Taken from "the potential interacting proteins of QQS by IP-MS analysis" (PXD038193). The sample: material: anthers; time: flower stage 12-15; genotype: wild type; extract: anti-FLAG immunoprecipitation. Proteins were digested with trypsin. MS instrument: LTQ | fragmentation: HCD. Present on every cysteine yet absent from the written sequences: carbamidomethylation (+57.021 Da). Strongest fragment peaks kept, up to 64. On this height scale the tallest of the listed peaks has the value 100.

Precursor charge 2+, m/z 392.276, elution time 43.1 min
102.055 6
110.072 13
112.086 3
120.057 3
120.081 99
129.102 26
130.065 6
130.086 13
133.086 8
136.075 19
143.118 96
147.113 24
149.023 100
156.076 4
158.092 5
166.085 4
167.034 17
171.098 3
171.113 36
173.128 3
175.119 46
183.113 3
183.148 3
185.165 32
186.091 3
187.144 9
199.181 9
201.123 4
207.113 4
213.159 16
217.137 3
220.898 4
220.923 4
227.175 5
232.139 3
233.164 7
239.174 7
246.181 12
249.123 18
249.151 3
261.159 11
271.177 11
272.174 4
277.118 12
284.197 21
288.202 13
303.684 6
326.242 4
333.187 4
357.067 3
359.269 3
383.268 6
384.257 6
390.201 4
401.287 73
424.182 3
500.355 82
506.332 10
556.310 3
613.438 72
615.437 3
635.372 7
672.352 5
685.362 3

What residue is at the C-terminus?
R, arginine.

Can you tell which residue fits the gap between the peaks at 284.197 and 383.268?
The gap is 99.071, which matches valine (V), residue mass 99.068.

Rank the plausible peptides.
GLLVILR (confidence 0.95)

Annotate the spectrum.
- 112.086: R-NH3 immonium
- 143.118: a2
- 158.092: y1-NH3
- 171.113: b2
- 175.119: y1
- 185.165: int. LV-CO
- 199.181: int. LL-CO
- 213.159: int. LV
- 227.175: int. LL
- 271.177: y2-NH3
- 284.197: b3
- 288.202: y2
- 326.242: int. LLV
- 383.268: b4
- 384.257: y3-NH3
- 401.287: y3
- 500.355: y4
- 613.438: y5

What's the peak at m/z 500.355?
The ion y4 accounts for m/z 500.355: the last 4 residues (VILR), charge 1+.